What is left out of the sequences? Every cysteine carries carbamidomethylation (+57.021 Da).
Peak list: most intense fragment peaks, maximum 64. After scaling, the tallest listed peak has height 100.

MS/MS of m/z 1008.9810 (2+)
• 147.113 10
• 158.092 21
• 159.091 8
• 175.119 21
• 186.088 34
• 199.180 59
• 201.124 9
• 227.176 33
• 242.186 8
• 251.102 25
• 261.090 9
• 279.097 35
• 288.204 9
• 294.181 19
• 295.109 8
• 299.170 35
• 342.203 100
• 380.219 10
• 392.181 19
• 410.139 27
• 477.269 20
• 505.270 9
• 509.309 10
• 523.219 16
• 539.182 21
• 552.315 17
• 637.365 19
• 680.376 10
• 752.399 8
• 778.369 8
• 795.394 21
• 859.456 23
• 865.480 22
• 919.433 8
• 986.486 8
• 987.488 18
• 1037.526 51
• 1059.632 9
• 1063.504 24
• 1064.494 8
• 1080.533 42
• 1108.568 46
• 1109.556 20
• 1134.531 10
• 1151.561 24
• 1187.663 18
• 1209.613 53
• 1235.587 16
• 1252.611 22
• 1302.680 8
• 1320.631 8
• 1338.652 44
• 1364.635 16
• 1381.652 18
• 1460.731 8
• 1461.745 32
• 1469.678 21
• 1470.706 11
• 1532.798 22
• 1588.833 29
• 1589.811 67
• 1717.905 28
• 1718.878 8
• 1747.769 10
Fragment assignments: y1 +K at 147.113, y2 +F at 294.181, y4 +SK(carb) at 552.315, y5 +Q at 680.376, y6 +D at 795.394, y9 +GDI at 1080.533, y10 +A at 1151.561, y11 +T at 1252.611, y12 +E at 1381.652, b2 +LI at 227.176, b3 +D at 342.203, b4 +Y at 505.270, y6-NH3 at 778.369, y9-NH3 at 1063.504, y10-NH3 at 1134.531, y11-NH3 at 1235.587, y12-NH3 at 1364.635, b8-H2O at 919.433, a2 at 199.180, a4 at 477.269, internal IDY at 392.181, internal DYM at 410.139, internal IDYM at 523.219, internal DYME at 539.182
Peptide candidates:
1. LIDYMETAGDIDQSK(carb)FK (tentative)
Precursor neutral mass: 2015.947 Da

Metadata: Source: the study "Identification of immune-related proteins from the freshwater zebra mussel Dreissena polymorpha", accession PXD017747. The sample material stems from Dreissena polymorpha. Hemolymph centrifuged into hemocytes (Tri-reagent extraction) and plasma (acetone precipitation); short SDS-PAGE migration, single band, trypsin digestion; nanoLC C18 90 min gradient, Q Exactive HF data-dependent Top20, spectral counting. Cleaved with trypsin. Instrument of acquisition: Q Exactive HF.